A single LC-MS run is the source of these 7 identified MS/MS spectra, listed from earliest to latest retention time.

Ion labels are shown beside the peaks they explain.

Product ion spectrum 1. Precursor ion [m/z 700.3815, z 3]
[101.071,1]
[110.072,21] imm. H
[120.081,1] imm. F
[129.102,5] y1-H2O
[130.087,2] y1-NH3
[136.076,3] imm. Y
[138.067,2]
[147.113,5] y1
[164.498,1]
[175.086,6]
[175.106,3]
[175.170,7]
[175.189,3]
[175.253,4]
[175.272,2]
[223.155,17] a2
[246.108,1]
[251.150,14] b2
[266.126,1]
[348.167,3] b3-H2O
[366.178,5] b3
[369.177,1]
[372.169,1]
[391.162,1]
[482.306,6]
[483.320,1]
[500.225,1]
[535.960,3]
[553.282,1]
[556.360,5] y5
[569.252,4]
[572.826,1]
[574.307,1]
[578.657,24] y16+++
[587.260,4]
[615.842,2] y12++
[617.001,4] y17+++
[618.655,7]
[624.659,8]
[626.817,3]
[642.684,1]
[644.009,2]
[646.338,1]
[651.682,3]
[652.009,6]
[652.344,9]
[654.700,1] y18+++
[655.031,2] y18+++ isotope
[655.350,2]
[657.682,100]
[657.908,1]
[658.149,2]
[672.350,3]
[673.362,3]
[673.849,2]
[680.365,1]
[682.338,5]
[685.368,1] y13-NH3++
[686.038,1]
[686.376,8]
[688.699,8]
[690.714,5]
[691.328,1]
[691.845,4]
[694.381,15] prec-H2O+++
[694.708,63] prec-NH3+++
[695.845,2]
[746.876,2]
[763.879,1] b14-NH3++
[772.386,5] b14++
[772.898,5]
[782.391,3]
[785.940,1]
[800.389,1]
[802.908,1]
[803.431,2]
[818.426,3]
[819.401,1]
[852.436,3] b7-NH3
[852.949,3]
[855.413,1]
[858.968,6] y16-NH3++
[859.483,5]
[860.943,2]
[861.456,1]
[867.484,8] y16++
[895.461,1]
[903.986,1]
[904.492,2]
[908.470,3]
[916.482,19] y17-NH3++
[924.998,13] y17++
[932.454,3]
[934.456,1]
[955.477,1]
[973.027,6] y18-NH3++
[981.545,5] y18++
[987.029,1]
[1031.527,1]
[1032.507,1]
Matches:
- HIDFSLRSPYGGGRPGRVK: probable
Observed mass: 2098.123 Da

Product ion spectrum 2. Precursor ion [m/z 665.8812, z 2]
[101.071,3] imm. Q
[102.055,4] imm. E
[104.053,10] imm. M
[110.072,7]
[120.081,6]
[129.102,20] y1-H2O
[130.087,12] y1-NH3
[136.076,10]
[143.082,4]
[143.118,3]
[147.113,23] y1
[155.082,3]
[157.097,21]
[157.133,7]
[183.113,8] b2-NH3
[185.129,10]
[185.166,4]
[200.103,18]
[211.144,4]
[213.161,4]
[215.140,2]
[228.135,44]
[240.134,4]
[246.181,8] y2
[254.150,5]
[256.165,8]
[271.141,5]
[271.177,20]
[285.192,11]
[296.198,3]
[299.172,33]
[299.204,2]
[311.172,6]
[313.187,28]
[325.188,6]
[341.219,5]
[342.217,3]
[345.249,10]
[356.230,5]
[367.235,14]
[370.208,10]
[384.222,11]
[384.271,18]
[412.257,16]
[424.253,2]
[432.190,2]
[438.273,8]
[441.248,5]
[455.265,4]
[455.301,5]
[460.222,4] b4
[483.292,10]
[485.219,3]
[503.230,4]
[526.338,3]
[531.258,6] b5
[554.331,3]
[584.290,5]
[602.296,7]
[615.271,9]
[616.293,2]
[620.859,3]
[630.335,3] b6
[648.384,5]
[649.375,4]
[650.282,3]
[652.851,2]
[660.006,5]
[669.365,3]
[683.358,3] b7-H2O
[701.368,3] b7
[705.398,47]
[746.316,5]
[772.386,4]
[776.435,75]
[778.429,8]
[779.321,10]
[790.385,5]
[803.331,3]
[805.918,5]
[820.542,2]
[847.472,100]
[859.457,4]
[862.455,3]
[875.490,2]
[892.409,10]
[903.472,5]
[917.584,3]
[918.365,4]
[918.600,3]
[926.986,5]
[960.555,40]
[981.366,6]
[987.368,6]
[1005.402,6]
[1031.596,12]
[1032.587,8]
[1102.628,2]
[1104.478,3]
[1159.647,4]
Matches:
- KAMEAVAAQGKVK: probable
Observed mass: 1329.748 Da

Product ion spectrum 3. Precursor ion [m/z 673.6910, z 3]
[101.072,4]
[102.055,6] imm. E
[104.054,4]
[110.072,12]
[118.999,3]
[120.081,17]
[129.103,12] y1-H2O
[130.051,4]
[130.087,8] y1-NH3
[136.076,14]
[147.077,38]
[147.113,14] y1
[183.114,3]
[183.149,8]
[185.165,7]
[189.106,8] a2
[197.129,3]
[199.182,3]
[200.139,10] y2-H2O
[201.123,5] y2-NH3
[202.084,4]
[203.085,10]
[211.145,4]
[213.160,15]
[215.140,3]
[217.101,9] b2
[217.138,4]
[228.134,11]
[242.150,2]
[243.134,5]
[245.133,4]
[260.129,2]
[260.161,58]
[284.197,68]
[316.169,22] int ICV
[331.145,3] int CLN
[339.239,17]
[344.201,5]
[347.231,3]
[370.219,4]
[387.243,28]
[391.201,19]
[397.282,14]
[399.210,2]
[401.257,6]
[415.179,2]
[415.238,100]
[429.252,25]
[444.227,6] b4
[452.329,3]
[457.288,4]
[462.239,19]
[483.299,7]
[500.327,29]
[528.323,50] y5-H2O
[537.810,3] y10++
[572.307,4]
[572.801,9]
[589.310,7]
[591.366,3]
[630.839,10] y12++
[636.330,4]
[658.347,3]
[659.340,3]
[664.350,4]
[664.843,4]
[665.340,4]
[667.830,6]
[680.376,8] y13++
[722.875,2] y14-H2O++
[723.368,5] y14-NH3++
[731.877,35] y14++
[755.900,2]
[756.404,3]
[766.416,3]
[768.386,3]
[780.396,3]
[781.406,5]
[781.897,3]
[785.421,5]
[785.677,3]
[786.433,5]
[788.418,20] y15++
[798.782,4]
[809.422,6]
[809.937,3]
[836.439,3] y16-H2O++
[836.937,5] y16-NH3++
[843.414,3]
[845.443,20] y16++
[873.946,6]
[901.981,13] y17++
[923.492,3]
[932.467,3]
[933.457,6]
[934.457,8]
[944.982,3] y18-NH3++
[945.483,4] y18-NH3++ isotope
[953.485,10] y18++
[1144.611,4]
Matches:
- LCLNICVGESGDRLTRAAK: confident
Observed mass: 2018.051 Da

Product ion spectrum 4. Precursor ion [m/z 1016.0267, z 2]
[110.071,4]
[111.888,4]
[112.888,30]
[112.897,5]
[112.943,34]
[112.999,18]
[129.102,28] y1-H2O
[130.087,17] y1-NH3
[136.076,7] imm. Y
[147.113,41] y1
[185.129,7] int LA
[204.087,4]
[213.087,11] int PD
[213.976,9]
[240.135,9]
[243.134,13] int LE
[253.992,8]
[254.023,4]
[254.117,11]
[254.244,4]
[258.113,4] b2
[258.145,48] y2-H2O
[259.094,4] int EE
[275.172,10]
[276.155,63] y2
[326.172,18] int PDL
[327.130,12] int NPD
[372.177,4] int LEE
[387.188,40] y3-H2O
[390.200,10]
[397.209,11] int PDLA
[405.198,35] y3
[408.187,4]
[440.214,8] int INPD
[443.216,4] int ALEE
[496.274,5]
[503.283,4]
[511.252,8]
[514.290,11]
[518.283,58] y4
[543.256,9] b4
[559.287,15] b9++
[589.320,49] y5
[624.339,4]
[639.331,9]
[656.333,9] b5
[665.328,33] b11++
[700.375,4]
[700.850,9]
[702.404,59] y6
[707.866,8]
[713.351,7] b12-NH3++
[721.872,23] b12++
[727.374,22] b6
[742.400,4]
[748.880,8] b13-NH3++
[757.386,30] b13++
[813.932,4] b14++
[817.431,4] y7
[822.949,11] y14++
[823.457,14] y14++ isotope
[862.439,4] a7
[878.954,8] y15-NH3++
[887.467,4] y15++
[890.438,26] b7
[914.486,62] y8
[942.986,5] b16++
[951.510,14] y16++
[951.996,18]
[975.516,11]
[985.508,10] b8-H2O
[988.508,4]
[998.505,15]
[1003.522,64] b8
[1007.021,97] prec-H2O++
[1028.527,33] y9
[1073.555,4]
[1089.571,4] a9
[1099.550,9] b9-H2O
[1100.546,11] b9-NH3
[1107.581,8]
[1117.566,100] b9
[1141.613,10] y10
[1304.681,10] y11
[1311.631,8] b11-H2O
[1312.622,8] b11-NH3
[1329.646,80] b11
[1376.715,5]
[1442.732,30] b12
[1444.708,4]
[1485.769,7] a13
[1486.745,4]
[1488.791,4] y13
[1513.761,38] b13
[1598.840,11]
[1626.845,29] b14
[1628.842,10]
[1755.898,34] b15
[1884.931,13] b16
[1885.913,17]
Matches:
- EQERLAYINPDLALEEK: confident
Observed mass: 2030.039 Da

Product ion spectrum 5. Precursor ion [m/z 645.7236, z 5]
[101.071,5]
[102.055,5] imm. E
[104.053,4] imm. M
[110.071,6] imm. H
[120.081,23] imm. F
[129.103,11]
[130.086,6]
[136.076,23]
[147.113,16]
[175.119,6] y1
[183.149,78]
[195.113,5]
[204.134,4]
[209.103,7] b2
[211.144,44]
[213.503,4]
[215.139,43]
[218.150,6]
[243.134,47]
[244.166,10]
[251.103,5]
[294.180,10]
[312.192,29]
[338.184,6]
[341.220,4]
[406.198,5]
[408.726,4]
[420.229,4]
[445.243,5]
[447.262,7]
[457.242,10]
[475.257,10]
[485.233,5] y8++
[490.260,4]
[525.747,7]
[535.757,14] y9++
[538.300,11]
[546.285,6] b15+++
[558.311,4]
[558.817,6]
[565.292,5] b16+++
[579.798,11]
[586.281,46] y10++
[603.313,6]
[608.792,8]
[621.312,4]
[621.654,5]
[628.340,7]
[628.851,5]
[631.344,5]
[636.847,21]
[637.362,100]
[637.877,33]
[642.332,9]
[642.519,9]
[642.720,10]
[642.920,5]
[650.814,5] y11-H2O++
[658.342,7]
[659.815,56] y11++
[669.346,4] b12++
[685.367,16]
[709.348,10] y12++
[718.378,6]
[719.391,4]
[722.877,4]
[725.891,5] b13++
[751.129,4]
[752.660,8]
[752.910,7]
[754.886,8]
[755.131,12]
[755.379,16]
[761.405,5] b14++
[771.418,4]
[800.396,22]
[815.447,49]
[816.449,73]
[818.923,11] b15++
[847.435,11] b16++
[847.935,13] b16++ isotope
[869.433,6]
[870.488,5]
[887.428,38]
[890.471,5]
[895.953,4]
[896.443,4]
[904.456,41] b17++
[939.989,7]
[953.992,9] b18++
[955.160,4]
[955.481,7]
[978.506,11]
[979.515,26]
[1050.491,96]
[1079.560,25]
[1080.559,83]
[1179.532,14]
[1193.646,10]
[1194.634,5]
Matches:
- AHEGARPMRAIFLADGNVFTTGFSRMSER: probable
Observed mass: 3223.582 Da

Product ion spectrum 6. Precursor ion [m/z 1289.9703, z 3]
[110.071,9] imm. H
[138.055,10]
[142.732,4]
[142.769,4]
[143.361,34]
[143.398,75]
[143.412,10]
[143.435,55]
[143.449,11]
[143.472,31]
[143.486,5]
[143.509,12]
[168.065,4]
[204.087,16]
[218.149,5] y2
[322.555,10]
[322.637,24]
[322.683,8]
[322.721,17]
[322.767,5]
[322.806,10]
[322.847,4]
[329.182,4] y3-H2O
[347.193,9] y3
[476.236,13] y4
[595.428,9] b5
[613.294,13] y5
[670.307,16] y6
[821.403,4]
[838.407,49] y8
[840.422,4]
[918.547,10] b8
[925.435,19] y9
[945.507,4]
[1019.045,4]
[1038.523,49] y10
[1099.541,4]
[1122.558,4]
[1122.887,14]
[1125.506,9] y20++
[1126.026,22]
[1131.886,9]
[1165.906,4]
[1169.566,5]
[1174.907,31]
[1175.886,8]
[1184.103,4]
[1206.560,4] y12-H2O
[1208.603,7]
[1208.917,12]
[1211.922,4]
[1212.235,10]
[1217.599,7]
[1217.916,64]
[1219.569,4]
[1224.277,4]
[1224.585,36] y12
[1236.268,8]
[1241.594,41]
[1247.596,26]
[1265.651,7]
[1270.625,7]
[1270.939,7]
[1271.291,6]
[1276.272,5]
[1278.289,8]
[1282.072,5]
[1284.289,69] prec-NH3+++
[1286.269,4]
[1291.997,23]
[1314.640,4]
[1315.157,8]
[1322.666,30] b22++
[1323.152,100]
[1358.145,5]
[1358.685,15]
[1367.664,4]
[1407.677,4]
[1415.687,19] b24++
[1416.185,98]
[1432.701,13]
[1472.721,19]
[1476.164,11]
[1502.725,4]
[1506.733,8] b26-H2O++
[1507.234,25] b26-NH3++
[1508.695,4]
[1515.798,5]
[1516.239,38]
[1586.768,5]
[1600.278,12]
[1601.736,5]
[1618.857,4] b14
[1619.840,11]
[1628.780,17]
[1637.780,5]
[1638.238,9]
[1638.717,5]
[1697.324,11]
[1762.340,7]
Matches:
- LVLIRHGESAWNLENRFSGWYDADLSPAGHEEAK: probable
Observed mass: 3866.889 Da

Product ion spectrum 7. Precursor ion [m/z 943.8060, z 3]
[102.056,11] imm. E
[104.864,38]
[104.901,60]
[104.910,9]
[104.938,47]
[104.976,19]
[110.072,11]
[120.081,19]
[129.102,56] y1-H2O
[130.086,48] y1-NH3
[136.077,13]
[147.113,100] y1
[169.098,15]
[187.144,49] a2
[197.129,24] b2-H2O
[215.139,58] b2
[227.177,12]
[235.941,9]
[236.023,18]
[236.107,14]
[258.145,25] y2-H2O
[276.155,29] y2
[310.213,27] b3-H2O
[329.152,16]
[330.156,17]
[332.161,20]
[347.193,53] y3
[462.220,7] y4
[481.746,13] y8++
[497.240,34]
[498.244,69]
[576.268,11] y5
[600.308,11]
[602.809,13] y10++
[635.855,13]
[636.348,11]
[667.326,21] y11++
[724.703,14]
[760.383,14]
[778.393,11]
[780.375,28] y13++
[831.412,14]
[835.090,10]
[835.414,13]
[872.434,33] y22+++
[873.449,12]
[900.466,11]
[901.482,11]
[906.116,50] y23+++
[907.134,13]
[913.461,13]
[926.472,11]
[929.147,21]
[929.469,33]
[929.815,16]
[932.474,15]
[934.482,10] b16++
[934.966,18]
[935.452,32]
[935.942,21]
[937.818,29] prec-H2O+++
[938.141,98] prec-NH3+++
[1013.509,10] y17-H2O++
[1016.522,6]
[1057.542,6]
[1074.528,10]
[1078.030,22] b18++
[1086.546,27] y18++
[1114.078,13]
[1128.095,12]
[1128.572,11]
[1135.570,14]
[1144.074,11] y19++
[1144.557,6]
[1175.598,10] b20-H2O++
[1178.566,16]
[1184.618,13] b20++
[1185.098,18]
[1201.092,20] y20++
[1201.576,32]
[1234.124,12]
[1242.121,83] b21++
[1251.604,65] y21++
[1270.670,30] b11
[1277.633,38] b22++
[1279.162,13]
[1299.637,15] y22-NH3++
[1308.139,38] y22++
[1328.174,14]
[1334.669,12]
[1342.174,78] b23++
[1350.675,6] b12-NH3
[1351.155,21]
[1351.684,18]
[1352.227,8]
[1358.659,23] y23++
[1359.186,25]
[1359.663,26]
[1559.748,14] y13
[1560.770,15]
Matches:
- ITITNDQNRLTPEEIERMVNDAEK: confident
Observed mass: 2828.396 Da

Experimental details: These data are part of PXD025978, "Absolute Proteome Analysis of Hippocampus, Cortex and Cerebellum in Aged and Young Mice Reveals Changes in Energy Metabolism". Taxonomy: Mus musculus. Sample conditions: strain: C57BL/10J; extract: SDS lysate, MED FASP LysC and trypsin digest. Peptides were generated by digestion with trypsin. Measured on Q Exactive HF (HCD).